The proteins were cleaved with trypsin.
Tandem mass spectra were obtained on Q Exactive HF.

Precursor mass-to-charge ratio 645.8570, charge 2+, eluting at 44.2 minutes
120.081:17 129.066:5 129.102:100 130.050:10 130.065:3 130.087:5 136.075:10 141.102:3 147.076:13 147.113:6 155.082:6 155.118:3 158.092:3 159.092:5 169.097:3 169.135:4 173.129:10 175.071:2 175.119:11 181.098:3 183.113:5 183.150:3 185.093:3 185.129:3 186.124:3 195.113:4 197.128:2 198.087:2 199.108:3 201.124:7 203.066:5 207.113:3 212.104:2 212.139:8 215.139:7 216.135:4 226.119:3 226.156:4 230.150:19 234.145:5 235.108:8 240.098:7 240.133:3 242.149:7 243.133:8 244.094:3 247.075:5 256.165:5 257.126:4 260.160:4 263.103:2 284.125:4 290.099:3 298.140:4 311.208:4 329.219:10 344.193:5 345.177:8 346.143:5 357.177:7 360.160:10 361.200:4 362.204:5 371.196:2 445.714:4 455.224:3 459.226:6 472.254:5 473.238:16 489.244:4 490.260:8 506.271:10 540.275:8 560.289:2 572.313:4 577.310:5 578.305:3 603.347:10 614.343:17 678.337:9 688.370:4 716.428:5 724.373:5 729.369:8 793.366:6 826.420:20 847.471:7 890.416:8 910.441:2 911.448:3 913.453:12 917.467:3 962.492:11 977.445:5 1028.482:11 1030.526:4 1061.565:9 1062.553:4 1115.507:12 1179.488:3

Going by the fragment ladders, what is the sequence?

At charge 2+, a precursor m/z of 645.8570 gives a neutral mass of 1289.699 Da.

y series, read from the C-terminus, starting from water plus a proton (19.018):
y1 147.113: +128.095 = K
y2 234.145: +87.032 = S
y3 362.204: +128.059 = Q
y4 490.260: +128.056 = Q
y5 603.347: +113.087 = L/I
y6 716.428: +113.081 = L/I
y7 847.471: +131.043 = M
y8 962.492: +115.021 = D
y9 1061.565: +99.073 = V
From the last y ion up to MH+: 229.14 = a gap that could be K + T

b series read N-terminus first; origin at a proton (1.007):
b2 230.150: +229.143 = a gap that could be K + T
b3 329.219: +99.069 = V
b? 688.370: +359.151 = an open gap

So far the sequence reads [gap 229.143]VDMLLQQSK, with masses in place of the unread parts. I and L are not distinguished.

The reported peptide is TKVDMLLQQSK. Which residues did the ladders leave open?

- TK: calculated 229.143, observed 229.143
Its calculated mass is 1289.701 Da, and the precursor gives 1289.699.

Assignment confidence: 0.99
Identified fragments:
| m/z | ion |
|---|---|
| 147.113 | y1 |
| 234.145 | y2 |
| 362.204 | y3 |
| 490.260 | y4 |
| 603.347 | y5 |
| 716.428 | y6 |
| 847.471 | y7 |
| 962.492 | y8 |
| 1061.565 | y9 |
| 230.150 | b2 |
| 329.219 | b3 |
| 688.370 | b6 |
| 129.102 | y1-18 |
| 130.087 | y1-17 |
| 216.135 | y2-18 |
| 344.193 | y3-18 |
| 345.177 | y3-17 |
| 472.254 | y4-18 |
| 473.238 | y4-17 |
| 212.139 | b2-18 |
| 311.208 | b3-18 |
| 346.143 | int. VDM |
| 360.160 | int. DML |
| 459.226 | int. VDML |